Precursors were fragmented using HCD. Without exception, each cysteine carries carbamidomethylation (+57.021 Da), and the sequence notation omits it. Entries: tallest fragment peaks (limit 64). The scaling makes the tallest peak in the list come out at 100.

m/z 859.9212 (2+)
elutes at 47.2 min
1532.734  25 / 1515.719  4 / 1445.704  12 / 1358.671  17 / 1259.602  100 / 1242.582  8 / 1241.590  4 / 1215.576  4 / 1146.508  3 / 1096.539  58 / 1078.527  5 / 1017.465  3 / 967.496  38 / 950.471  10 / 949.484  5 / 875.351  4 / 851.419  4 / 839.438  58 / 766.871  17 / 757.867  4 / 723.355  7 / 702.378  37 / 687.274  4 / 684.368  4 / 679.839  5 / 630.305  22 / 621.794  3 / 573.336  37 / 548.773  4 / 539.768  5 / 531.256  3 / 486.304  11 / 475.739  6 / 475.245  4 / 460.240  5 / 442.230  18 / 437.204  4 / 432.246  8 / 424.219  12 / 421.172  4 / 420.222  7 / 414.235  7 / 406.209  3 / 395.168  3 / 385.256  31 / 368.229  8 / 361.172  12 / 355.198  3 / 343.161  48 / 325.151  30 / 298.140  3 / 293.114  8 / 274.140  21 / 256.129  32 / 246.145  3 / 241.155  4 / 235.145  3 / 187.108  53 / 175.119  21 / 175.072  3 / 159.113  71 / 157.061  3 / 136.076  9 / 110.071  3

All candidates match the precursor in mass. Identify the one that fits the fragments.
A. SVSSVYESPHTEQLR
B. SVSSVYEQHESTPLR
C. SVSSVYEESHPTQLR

B, that is, SVSSVYEQHESTPLR. b and y ions that find a matching peak: 16 for A, 24 for B and 16 for C.

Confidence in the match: 99%
Annotated peaks:
- 1259.602: y(10)+
- 159.113: a(2)+
- 1096.539: y(9)+
- 839.438: y(7)+
- 187.108: b(2)+
- 343.161: b(4)-H2O+
- 967.496: y(8)+
- 702.378: y(6)+
- 573.336: y(5)+
- 256.129: b(3)-H2O+
- 385.256: y(3)+
- 1532.734: y(13)+
- 630.305: y(10)++
- 274.140: b(3)+
- 175.119: y(1)+
- 442.230: b(5)-H2O+
- 766.871: y(13)++
- 1358.671: y(11)+
- 1445.704: y(12)+
- 361.172: b(4)+
- 486.304: y(4)+
- 950.471: y(8)-NH3+
- 136.076: imm(Y)
- 1242.582: y(10)-NH3+
- 293.114: internal-YE
- 432.246: a(5)+
- 368.229: y(3)-NH3+
- 420.222: y(7)++
- 723.355: y(12)++
- 475.739: y(8)-NH3++
- 539.768: y(9)-H2O++
- 679.839: y(11)++
- 1078.527: y(9)-H2O+
- 460.240: b(5)+
- 949.484: y(8)-H2O+
- 548.773: y(9)++
- 1241.590: y(10)-H2O+
- 437.204: internal-SSVY
- 757.867: y(13)-H2O++
- 421.172: internal-YEQ
- 475.245: y(8)-H2O++
- 1515.719: y(13)-NH3+
- 684.368: y(6)-H2O+
- 110.071: imm(H)
- 175.072: internal-SS
- 621.794: y(10)-NH3++
- 395.168: internal-EQH
- 246.145: a(3)+
- 157.061: internal-SS-H2O
- 1017.465: b(9)+
- 1146.508: b(10)+